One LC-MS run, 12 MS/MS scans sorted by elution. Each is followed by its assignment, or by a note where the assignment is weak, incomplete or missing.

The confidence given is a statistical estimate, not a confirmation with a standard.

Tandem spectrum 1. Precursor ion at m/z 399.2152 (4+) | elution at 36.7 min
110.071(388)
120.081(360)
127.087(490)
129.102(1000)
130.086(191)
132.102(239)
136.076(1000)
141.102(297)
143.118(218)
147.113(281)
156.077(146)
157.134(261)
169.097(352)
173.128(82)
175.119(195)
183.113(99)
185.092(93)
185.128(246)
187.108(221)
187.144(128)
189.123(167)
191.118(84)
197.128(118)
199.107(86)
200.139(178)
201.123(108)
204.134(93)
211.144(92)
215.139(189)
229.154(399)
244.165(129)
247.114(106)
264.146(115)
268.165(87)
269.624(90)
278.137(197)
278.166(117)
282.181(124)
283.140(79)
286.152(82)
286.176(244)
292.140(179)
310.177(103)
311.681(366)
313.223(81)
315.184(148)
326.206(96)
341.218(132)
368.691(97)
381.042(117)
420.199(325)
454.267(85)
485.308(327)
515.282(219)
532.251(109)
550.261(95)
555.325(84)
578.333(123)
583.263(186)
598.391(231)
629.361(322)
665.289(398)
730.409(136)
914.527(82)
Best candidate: (cam)-PHQYPALTPEQKK
Estimated confidence: tentative
Other candidates: PH(cam)QYPALTPEQKK (doubtful)
Localization is not certain.
Assigned peaks, taking the likeliest candidate:
| m/z | ion |
|---|---|
| 136.076 | immonium Y |
| 129.102 | y1-H2O |
| 127.087 | a1 |
| 110.071 | immonium H |
| 420.199 | b3 |
| 629.361 | y5 |
| 147.113 | y1 |
| 286.176 | ALT internal |
| 515.282 | y4-NH3 |
| 130.086 | y1-NH3 |
| 583.263 | b4 |
| 292.140 | b2 |
| 315.184 | y5++ |
| 730.409 | y6 |
| 282.181 | PAL internal |
| 264.146 | a2 |
| 268.165 | ALT-H2O internal |
| 914.527 | y8 |

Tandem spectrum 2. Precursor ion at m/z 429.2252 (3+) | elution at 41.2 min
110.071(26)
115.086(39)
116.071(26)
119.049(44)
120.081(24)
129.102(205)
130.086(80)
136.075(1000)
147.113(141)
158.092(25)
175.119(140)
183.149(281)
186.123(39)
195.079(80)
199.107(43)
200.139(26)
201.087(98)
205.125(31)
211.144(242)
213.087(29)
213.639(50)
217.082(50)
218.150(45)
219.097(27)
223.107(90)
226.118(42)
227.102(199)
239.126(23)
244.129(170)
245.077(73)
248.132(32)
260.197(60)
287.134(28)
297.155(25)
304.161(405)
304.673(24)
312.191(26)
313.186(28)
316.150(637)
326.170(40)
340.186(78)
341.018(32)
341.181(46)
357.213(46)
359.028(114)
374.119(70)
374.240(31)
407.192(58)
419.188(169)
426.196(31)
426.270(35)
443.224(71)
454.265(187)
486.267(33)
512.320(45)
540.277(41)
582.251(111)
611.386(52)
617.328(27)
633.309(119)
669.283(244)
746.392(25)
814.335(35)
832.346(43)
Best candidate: GKEQPLDEELK
Estimated confidence: fairly confident
Other candidates: -
Assigned peaks:
| m/z | ion |
|---|---|
| 129.102 | y1-H2O |
| 147.113 | y1 |
| 633.309 | y5 |
| 130.086 | y1-NH3 |
| 443.224 | b4 |
| 260.197 | y2 |
| 540.277 | b5 |
| 186.123 | b2 |
| 426.196 | b4-NH3 |
| 746.392 | y6 |
| 297.155 | b3-H2O |

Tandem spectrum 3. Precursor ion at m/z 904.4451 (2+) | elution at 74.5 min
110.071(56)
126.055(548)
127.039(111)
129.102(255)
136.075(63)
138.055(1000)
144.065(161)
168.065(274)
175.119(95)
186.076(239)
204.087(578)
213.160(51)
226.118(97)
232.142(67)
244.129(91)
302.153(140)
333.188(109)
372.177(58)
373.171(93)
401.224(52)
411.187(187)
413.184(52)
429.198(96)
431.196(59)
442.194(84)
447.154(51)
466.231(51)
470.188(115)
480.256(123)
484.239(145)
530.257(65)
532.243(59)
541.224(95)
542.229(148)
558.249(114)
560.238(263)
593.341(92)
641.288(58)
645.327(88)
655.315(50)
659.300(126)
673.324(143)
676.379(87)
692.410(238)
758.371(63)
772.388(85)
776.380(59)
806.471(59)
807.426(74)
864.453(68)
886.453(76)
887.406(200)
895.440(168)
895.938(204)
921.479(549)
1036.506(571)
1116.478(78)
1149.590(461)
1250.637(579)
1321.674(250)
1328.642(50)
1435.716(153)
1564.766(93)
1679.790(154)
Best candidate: KDENATLDGGDVLFTGR
Estimated confidence: confident
Other candidates: -
Assigned peaks:
| m/z | ion |
|---|---|
| 1250.637 | y12 |
| 1036.506 | y10 |
| 921.479 | y9 |
| 1149.590 | y11 |
| 1321.674 | y13 |
| 692.410 | y6 |
| 895.938 | prec-NH3++ |
| 887.406 | b8 |
| 895.440 | prec-H2O++ |
| 1679.790 | y16 |
| 1435.716 | y14 |
| 659.300 | b6 |
| 480.256 | y4 |
| 470.188 | b4-NH3 |
| 558.249 | b5 |
| 333.188 | y3 |
| 226.118 | b2-H2O |
| 175.119 | y1 |
| 541.224 | b5-NH3 |
| 373.171 | b3 |
| 1564.766 | y15 |
| 593.341 | y5 |
| 244.129 | b2 |
| 772.388 | b7 |
| 1116.478 | b11 |
| 864.453 | y8 |
| 232.142 | y2 |
| 530.257 | a5 |
| 641.288 | b6-H2O |
| 213.160 | VL internal |
| 1328.642 | b13 |

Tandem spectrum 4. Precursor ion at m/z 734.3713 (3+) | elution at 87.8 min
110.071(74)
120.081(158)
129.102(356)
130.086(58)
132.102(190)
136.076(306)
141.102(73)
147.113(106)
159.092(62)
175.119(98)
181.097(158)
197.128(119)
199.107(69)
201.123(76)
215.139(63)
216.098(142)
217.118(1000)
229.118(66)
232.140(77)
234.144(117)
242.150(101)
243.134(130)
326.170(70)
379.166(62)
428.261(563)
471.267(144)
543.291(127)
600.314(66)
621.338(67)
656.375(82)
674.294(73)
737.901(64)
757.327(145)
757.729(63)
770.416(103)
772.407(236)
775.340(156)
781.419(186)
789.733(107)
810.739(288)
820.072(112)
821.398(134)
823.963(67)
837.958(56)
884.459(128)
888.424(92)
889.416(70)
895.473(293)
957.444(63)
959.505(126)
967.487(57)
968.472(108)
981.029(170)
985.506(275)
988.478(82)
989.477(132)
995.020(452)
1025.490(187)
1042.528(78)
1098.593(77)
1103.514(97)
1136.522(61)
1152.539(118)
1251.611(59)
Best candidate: KAC(cam)AD(cam)ATLSQITNNIDPVGR
Estimated confidence: tentative
Other candidates: (cam)-KAC(cam)ADATLSQITNNIDPVGR (doubtful)
Localization is not certain.
Assigned peaks, taking the likeliest candidate:
| m/z | ion |
|---|---|
| 428.261 | y4 |
| 985.506 | y9 |
| 775.340 | b7 |
| 757.327 | b7-H2O |
| 821.398 | b15-NH3++ |
| 884.459 | y8 |
| 543.291 | y5 |
| 968.472 | y9-NH3 |
| 770.416 | y7 |
| 175.119 | y1 |
| 1103.514 | b10 |
| 888.424 | b8 |
| 656.375 | y6 |
| 232.140 | y2 |
| 1098.593 | y10 |
| 674.294 | b6 |
| 326.170 | IDP internal |
| 957.444 | b9-H2O |
| 379.166 | b7-H2O++ |
| 967.487 | y9-H2O |

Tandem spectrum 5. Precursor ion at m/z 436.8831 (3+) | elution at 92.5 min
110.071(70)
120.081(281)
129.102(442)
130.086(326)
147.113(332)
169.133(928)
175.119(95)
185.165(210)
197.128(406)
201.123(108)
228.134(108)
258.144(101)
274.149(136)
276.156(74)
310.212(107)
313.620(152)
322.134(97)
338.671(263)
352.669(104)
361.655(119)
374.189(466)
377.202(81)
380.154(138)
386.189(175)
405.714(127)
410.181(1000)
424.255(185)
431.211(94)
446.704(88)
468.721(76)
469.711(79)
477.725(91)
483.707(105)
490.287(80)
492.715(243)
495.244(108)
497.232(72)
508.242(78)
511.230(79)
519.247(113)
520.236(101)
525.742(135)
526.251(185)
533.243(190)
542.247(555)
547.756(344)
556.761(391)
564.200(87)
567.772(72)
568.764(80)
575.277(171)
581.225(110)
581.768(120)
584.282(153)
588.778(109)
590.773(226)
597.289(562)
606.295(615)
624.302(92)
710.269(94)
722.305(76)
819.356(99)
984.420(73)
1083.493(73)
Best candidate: PVINIEDLTEK plus a calcium ion in place of two protons (+37.947 Da), site not determined
Estimated confidence: fairly confident
Other candidates: -
Assigned peaks:
| m/z | ion |
|---|---|
| 169.133 | a2 |
| 606.295 | y10++ |
| 597.289 | y10-H2O++ |
| 129.102 | y1-H2O |
| 197.128 | b2 |
| 556.761 | y9++ |
| 547.756 | y9-H2O++ |
| 147.113 | y1 |
| 130.086 | y1-NH3 |
| 424.255 | b4 |
| 310.212 | b3 |
| 258.144 | y2-H2O |
| 819.356 | b7 |
| 431.211 | prec-NH3+++ |
| 377.202 | y3 |
| 490.287 | y4 |
| 276.156 | y2 |

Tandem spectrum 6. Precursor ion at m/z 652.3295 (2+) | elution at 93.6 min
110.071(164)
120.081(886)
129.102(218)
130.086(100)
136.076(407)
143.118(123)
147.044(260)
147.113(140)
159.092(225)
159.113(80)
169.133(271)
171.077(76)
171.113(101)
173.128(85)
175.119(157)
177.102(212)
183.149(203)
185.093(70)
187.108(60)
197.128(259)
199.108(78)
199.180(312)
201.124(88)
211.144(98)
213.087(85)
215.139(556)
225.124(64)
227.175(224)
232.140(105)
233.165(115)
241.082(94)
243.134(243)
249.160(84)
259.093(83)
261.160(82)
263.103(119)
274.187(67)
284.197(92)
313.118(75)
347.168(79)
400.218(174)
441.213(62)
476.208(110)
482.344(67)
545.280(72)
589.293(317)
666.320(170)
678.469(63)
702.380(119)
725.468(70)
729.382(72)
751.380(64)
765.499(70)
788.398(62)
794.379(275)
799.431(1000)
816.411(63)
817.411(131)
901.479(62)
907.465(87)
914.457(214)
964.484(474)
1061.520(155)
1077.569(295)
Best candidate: ELFDPIIED(cam)R
Estimated confidence: leaning
Other candidates: -
Assigned peaks:
| m/z | ion |
|---|---|
| 799.431 | y6 |
| 120.081 | immonium F |
| 215.139 | a2 |
| 589.293 | y4 |
| 243.134 | b2 |
| 914.457 | y7 |
| 400.218 | y6++ |
| 175.119 | y1 |
| 1061.520 | y8 |
| 702.380 | y5 |
| 476.208 | y3 |
| 347.168 | y2 |
| 225.124 | b2-H2O |

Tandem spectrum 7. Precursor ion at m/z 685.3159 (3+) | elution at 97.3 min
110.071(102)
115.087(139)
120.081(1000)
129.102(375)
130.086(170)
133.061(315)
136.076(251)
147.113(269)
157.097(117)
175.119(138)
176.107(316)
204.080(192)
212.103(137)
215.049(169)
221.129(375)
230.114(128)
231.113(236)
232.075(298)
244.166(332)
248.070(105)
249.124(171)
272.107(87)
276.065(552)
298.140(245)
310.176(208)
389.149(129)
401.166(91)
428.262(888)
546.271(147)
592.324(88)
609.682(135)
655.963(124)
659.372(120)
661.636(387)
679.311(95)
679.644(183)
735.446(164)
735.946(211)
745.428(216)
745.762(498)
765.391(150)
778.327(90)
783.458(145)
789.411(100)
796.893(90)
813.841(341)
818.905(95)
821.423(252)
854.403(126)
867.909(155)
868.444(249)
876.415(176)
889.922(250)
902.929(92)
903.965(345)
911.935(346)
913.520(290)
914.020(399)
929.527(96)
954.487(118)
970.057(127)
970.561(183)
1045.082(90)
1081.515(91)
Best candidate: AC(cam)ADATLSQITNNIDPVGR with a calcium ion in place of two protons (+37.947 Da); the site is not settled
Estimated confidence: doubtful
Other candidates: -
Assigned peaks:
| m/z | ion |
|---|---|
| 428.262 | y4 |
| 661.636 | y18+++ |
| 911.935 | y17++ |
| 232.075 | b2 |
| 204.080 | a2 |
| 679.644 | prec-NH3+++ |
| 876.415 | y16++ |
| 867.909 | y16-NH3++ |
| 175.119 | y1 |
| 679.311 | prec-H2O+++ |
| 818.905 | y15++ |
| 902.929 | y17-H2O++ |

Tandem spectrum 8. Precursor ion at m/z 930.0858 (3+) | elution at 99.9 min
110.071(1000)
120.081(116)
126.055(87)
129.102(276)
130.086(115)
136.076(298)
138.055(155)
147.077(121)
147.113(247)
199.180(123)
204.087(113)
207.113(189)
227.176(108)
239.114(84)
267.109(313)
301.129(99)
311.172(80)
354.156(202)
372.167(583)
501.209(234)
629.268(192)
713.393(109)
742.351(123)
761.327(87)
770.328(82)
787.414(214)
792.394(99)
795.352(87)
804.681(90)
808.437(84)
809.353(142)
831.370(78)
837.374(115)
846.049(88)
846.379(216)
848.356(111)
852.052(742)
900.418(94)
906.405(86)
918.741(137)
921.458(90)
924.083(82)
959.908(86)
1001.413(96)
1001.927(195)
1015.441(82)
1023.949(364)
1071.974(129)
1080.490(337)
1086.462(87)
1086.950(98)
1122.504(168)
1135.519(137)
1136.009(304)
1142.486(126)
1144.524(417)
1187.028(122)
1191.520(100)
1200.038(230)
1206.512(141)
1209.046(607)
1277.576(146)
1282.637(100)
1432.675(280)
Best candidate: AYHEQLSVAEITNAC(cam)FEPANQMVK + a calcium ion in place of two protons (+37.947 Da) (site open)
Estimated confidence: tentative
Other candidates: -
Assigned peaks:
| m/z | ion |
|---|---|
| 110.071 | immonium H |
| 852.052 | y22+++ |
| 1209.046 | y21++ |
| 372.167 | b3 |
| 1144.524 | y20++ |
| 1023.949 | y18++ |
| 1080.490 | y19++ |
| 267.109 | HE internal |
| 1136.009 | y20-NH3++ |
| 136.076 | immonium Y |
| 129.102 | y1-H2O |
| 147.113 | y1 |
| 501.209 | b4 |
| 1200.038 | y21-H2O++ |
| 787.414 | y7 |
| 354.156 | b3-H2O |
| 629.268 | b5 |
| 207.113 | a2 |
| 1277.576 | y22++ |
| 1206.512 | b21++ |
| 1135.519 | y20-H2O++ |
| 1071.974 | y19-NH3++ |
| 1142.486 | b20++ |
| 742.351 | b6 |
| 120.081 | immonium F |
| 130.086 | y1-NH3 |
| 301.129 | YH internal |
| 1001.413 | b17++ |
| 906.405 | y23+++ |
| 239.114 | HE-CO internal |
| 1015.441 | y18-NH3++ |
| 924.083 | prec-H2O+++ |

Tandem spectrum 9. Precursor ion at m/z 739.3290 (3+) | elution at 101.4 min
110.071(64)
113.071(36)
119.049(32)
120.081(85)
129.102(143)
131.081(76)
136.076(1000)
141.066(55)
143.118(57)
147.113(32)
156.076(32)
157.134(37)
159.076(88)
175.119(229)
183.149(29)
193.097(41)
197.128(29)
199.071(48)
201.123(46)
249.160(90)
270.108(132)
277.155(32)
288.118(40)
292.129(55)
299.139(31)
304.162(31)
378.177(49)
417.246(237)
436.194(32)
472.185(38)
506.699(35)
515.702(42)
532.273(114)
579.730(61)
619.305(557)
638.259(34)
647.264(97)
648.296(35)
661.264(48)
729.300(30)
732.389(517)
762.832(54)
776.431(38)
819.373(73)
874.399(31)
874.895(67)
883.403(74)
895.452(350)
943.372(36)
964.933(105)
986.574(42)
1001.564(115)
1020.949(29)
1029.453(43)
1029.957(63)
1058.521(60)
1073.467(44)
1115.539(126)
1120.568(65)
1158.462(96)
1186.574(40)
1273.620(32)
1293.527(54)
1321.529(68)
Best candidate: ASEYQLNDSAGYYLSDLER and a sodium ion in place of a proton (+21.982 Da), position not fixed by the fragments
Estimated confidence: fairly confident
Other candidates: -
Assigned peaks:
| m/z | ion |
|---|---|
| 136.076 | immonium Y |
| 619.305 | y5 |
| 732.389 | y6 |
| 895.452 | y7 |
| 417.246 | y3 |
| 175.119 | y1 |
| 270.108 | b3-H2O |
| 1115.539 | y9 |
| 532.273 | y4 |
| 964.933 | y16++ |
| 1158.462 | b11 |
| 249.160 | YL-CO internal |
| 159.076 | b2 |
| 131.081 | a2 |
| 883.403 | y15++ |
| 819.373 | y14++ |
| 1321.529 | b12 |
| 874.895 | y15-NH3++ |
| 1029.957 | y17++ M+1 |
| 1058.521 | y8 |
| 141.066 | b2-H2O |
| 292.129 | YQ internal |
| 1293.527 | a12 |
| 762.832 | y13++ |
| 201.123 | LS internal |
| 1029.453 | y17++ |
| 288.118 | b3 |
| 1186.574 | y10 |
| 943.372 | b8 |
| 277.155 | YL internal |
| 304.162 | y2 |
| 874.399 | y15-H2O++ |
| 1020.949 | y17-NH3++ |

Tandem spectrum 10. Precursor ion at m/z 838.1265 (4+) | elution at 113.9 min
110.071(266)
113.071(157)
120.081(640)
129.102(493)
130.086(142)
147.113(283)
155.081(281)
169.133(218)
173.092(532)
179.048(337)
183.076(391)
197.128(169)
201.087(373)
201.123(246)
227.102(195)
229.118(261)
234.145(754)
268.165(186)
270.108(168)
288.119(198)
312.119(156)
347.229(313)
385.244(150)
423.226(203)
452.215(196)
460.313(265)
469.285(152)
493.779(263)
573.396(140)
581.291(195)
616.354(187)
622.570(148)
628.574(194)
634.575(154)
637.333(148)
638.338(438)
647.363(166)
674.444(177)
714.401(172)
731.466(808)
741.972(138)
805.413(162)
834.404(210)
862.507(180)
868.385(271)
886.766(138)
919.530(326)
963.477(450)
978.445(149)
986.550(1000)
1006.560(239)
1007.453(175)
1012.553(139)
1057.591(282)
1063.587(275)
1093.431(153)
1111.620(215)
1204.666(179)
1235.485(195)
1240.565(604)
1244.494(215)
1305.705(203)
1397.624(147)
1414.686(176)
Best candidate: no confident match

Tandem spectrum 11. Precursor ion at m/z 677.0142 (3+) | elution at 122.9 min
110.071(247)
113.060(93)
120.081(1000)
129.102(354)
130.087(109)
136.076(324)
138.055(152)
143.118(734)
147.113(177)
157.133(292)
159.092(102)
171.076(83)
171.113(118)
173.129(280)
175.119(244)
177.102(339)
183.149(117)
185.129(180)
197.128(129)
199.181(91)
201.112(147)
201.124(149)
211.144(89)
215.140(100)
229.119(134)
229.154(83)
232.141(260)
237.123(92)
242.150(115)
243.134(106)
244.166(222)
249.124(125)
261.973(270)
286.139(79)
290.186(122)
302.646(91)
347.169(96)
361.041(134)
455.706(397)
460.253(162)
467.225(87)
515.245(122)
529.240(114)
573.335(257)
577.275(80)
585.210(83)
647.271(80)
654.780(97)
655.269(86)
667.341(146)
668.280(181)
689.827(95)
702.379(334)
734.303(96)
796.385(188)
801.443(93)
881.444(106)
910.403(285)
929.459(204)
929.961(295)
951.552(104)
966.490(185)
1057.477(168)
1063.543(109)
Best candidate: GLPPSHTQFDFVELLDGR as its M+1 isotope
Estimated confidence: confident
Other candidates: -
Assigned peaks:
| m/z | ion |
|---|---|
| 120.081 | immonium F |
| 143.118 | a2 |
| 702.379 | y6 |
| 929.961 | y16++ M+1 |
| 232.141 | y2 |
| 573.335 | y5 |
| 110.071 | immonium H |
| 175.119 | y1 |
| 929.459 | y16++ |
| 460.253 | y4 |
| 171.113 | b2 |
| 1063.543 | y9 |
| 347.169 | y3 |
| 801.443 | y7 |
| 286.139 | LDG internal |

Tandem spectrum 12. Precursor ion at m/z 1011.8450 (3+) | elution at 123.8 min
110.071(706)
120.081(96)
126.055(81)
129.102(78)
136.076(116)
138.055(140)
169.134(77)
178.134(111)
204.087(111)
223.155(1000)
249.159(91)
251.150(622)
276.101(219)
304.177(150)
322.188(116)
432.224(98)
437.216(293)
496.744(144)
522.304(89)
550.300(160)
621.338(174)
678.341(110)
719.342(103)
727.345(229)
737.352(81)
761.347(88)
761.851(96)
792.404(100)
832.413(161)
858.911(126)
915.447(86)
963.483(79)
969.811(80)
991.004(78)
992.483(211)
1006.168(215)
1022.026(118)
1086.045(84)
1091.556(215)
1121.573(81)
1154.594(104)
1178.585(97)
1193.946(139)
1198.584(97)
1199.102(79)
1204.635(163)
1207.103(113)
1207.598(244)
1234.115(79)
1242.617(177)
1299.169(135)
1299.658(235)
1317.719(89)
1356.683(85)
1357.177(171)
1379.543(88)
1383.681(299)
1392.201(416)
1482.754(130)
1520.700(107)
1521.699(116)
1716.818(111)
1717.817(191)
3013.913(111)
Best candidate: no confident match

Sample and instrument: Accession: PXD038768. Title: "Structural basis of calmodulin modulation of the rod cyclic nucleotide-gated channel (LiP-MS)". Species: Bos taurus. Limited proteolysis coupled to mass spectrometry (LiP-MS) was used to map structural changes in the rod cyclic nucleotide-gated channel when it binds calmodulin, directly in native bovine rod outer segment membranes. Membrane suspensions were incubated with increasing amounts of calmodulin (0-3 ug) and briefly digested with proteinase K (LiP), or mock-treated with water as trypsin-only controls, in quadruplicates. Sample conditions: material: rod outer segment membranes. The peptides result from digestion with trypsin. Instrument and fragmentation method: Orbitrap Exploris 480, HCD.